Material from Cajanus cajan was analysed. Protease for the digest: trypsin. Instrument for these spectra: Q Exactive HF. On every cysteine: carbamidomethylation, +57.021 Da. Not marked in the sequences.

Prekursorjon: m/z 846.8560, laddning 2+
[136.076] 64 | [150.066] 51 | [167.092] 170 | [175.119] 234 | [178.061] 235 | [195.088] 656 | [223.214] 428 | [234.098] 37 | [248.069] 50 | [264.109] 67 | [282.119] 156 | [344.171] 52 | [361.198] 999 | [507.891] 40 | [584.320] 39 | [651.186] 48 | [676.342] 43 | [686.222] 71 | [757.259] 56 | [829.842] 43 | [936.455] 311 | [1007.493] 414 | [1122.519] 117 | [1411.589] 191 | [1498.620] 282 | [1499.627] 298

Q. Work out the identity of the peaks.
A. 136.076 imm. Y; 167.092 a2; 175.119 y1; 195.088 b2; 248.069 internal SC; 264.109 b3-H2O; 282.119 b3; 344.171 y2-NH3; 361.198 y2; 676.342 y5; 686.222 b6; 757.259 b7; 936.455 y7; 1007.493 y8; 1122.519 y9; 1411.589 y11; 1498.620 y12; 1499.627 y12 M+1

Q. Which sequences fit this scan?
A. GHSCEDAPYSLDWR
Match confidence: 99%

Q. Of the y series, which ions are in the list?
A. y1, y2, y5, y7, y8, y9, y11 and y12.

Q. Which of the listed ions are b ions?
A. b2, b3, b6 and b7.

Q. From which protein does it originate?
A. Cysteine proteinase RD21a (KK1_027857, A0A151S6D2), residues 132 to 145.